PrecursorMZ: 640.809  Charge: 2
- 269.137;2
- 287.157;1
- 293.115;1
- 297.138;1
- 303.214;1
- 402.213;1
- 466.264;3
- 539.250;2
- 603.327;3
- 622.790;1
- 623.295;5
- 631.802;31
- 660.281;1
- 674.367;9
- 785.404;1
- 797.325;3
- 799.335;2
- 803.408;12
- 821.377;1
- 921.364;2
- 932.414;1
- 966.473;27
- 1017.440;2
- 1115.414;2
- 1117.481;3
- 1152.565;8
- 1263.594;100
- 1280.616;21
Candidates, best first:
  QWYEAHYGVK 99%
Modified residues: none
Molecular formula: C61H81N15O16
Explained intensity: 50%
Backbone bonds with an ion: 6 of 9
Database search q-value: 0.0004
Measured neutral mass: 1279.603 Da
Interpreted peaks: 293.115 = internal YE, 297.138 = b2-H2O, 402.213 = y7++, 466.264 = y4, 603.327 = y5, 631.802 = prec-H2O++, 660.281 = b5-H2O, 674.367 = y6, 785.404 = y7-H2O, 803.408 = y7, 966.473 = y8, 1017.440 = b8-H2O, 1117.481 = b9-NH3, 1152.565 = y9, 1280.616 = prec

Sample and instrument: Material from Phytophthora nicotianae was analysed. The digestion used trypsin. MS used: timsTOF Pro.